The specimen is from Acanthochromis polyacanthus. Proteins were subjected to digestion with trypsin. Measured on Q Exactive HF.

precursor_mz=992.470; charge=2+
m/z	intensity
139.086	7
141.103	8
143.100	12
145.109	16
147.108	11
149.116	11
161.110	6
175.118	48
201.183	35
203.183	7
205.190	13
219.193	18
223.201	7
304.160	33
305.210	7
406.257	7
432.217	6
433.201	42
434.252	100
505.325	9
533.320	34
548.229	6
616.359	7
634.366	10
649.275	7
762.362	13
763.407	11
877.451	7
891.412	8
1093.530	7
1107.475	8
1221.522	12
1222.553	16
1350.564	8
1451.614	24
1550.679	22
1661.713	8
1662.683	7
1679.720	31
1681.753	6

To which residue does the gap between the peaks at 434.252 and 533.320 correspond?
The gap comes to 99.068. The residue that fits is valine (V), residue mass 99.068.

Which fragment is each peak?
175.118 = y1 +R, 304.160 = y2 +Q[+0.9840], 433.201 = y3 +E, 548.229 = y4 +D, 649.275 = y5 +T, 762.362 = y6 +L, 891.412 = y7 +E, 1107.475 = y9 +SE, 1221.522 = y10 +N, 1350.564 = y11 +E, 1451.614 = y12 +T, 1550.679 = y13 +V, 434.252 = b1 +[+304.2054]-E, 533.320 = b2 +V, 634.366 = b3 +T, 763.407 = b4 +E, 877.451 = b5 +N, 1093.530 = b7 +SE, 1222.553 = b8 +E, 616.359 = b3-H2O, 406.257 = a1, 505.325 = a2, 305.210 = intact tag

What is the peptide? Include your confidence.
[+304.2054]-EVTENSEELTDEQ[+0.9840]R
Probability correct: 99%

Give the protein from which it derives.
14-3-3 protein zeta-like (A0A3Q1F6K3), residues 30 to 43.